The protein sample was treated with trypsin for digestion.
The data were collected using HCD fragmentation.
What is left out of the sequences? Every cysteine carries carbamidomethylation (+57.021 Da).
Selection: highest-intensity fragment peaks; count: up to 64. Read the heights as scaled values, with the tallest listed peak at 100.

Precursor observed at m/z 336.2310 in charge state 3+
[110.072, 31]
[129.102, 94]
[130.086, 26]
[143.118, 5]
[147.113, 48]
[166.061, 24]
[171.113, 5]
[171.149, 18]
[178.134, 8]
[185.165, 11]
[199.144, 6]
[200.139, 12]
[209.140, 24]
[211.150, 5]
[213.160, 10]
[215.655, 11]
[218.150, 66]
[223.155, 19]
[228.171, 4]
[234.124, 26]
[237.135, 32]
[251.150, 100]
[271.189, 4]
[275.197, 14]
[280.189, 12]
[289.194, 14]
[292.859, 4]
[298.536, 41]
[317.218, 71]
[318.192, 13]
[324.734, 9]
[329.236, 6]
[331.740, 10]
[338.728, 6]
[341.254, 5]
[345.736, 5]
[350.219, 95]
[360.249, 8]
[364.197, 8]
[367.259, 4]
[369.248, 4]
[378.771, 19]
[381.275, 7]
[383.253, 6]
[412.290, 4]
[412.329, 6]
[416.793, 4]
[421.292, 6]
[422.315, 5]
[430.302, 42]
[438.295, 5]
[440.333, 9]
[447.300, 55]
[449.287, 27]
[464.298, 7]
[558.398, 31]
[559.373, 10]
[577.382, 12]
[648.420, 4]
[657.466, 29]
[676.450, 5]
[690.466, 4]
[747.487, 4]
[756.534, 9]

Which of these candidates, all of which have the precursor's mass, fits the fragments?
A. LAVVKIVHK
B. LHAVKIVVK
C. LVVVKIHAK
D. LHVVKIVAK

Final answer: D, LHVVKIVAK. Matched b and y ions stand at 2 for A, 5 for B, 4 for C and 18 for D.

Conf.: 99%
Annotation: 110.072 Imm-H, 129.102 y1-18, 130.086 y1-17, 143.118 VA-28 internal, 147.113 y1, 171.113 VA internal, 171.149 VV-28 internal, 185.165 IV-28 internal, 199.144 VV internal, 200.139 y2-18, 209.140 HV-28 internal, 213.160 IV internal, 215.655 y4^2+, 218.150 y2, 223.155 a2, 228.171 VK internal, 237.135 HV internal, 251.150 b2, 271.189 y5-17^2+, 280.189 b5-18^2+, 289.194 b5^2+, 298.536 y8^3+, 317.218 y3, 329.236 y6^2+, 341.254 VKI internal, 345.736 b6^2+, 350.219 b3, 378.771 y7^2+, 412.290 y4-18, 421.292 a4, 430.302 y4, 447.300 y8^2+, 449.287 b4, 464.298 HVVK internal, 558.398 y5, 559.373 b5-18, 577.382 b5, 657.466 y6, 690.466 b6, 756.534 y7